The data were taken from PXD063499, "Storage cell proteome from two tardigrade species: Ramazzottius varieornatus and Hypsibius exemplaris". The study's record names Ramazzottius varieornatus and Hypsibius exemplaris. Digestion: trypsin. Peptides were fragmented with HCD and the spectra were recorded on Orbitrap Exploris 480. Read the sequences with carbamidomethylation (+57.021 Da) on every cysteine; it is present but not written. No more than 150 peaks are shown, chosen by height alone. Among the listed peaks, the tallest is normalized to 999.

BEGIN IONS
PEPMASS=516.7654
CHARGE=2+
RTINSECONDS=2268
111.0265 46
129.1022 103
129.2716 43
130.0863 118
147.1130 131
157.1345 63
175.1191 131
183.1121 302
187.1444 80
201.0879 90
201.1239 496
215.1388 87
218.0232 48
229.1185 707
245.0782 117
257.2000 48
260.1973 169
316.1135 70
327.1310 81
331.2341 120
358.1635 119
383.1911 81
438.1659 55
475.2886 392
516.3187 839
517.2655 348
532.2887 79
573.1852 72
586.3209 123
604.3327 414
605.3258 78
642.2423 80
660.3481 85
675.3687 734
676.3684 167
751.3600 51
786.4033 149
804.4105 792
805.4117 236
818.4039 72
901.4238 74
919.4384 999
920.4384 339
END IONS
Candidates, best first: {"LDEAEGSALK": 0.99}
Calculated mass: 1031.5135 Da
Precursor error: +2.7 ppm
Bond coverage: 8 of 9
Order taken from the database: G6-S7
Peak assignments: 147.1130 = y1; 260.1973 = y2; 331.2341 = y3; 475.2886 = y5; 604.3327 = y6; 675.3687 = y7; 804.4105 = y8; 919.4384 = y9; 229.1185 = b2; 358.1635 = b3; 129.1022 = y1-H2O; 130.0863 = y1-NH3; 586.3209 = y6-H2O; 786.4033 = y8-H2O; 901.4238 = y9-H2O; 201.1239 = a2; 201.0879 = int. EA; 245.0782 = int. DE; 316.1135 = int. DEA; 676.3684 = y7 iso1; 805.4117 = y8 iso1; 920.4384 = y9 iso1